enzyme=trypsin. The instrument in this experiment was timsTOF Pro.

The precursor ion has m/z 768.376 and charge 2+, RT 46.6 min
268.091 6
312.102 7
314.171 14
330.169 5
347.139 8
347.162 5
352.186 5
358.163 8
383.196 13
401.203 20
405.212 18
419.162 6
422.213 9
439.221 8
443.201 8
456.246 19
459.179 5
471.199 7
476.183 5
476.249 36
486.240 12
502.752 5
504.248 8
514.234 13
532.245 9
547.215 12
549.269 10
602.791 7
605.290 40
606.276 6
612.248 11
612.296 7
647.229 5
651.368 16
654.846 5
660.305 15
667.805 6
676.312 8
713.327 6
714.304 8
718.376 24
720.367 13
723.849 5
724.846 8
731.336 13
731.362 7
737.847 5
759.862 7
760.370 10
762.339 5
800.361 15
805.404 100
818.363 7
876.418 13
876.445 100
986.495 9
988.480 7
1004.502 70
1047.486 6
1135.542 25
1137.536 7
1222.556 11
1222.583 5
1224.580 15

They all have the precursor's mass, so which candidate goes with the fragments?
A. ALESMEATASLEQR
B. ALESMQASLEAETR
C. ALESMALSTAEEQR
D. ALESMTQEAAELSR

Option: B; peptide: ALESMQASLEAETR.

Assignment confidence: confident, 99%
Peak identities: 405.21 (y_3), 476.25 (y_4), 605.29 (y_5), 718.38 (y_6), 805.40 (y_7), 876.45 (y_8), 1004.50 (y_9), 502.75 (y_9^2), 1135.54 (y_10), 1222.58 (y_11), 676.31 (y_12^2), 314.17 (b_3), 401.20 (b_4), 532.25 (b_5), 660.31 (b_6), 731.34 (b_7), 818.36 (b_8), 986.50 (y_9-H2O), 602.79 (y_11-H2O^2), 667.81 (y_12-NH3^2), 723.85 (y_13-H2O^2), 383.20 (b_4-H2O), 514.23 (b_5-H2O), 713.33 (b_7-H2O), 800.36 (b_8-H2O), 504.25 (a_5), 759.86 (parent-NH3^2), 330.17 (internal-LES), 347.14 (internal-SMQ), 476.18 (internal-ESMQ), 760.37 (parent-NH3^2 isotope)